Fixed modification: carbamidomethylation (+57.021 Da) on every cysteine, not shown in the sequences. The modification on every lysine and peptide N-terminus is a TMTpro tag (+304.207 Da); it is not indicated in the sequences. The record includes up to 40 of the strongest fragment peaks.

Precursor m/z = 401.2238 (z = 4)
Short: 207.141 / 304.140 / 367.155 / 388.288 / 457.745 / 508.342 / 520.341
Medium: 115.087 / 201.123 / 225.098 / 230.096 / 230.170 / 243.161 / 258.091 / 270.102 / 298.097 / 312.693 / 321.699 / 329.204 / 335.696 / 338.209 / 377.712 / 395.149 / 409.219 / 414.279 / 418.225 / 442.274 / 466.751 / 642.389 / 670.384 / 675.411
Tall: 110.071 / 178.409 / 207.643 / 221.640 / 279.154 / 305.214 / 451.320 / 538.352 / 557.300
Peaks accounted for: 110.071 [immonium H], 221.640 [b1²⁺], 225.098 [internal-HS], 230.096 [internal-PC-CO], 258.091 [internal-PC], 270.102 [internal-CH-CO], 279.154 [b2²⁺], 298.097 [internal-CH], 305.214 [intact tag], 329.204 [y3-H2O²⁺], 335.696 [b3²⁺], 338.209 [y3²⁺], 395.149 [internal-PCH], 409.219 [y4-H2O²⁺], 414.279 [a1], 418.225 [y4²⁺], 442.274 [b1], 451.320 [y1], 457.745 [y5-H2O²⁺], 466.751 [y5²⁺], 520.341 [y2-H2O], 538.352 [y2], 557.300 [b2], 642.389 [a3], 670.384 [b3], 675.411 [y3]
Sequence: HDIPCHSK (0.99)
Modified residues: only the fixed ones
Chemical formula: C57[13C]14H114N16[15N]4O19S
Calculated monoisotopic mass: 1600.8641 Da
Precursor mass error: +1.2 ppm
Explained intensity: 71%
Bond coverage: 7 of 7
Protein match: Transcription initiation factor TFIID subunit 2 (TAF2, Q6P1X5)
Protein positions: 588-595
Taxon: Homo sapiens
Neutral mass: 1600.866 Da
Residues whose order the peaks leave open: none

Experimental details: The biological material was derived from Homo sapiens. Sample details: strain: HCT116; material: cell lysate; extract: soluble fraction after 48-58 °C heat gradient; multiplexed treatments: water control, O-acetyl-ADP-ribose, ADP-ribose, nicotinamide, NAD, AMP (1 mM each). Digested with trypsin. Which instrument and fragmentation? Orbitrap Fusion Lumos and HCD.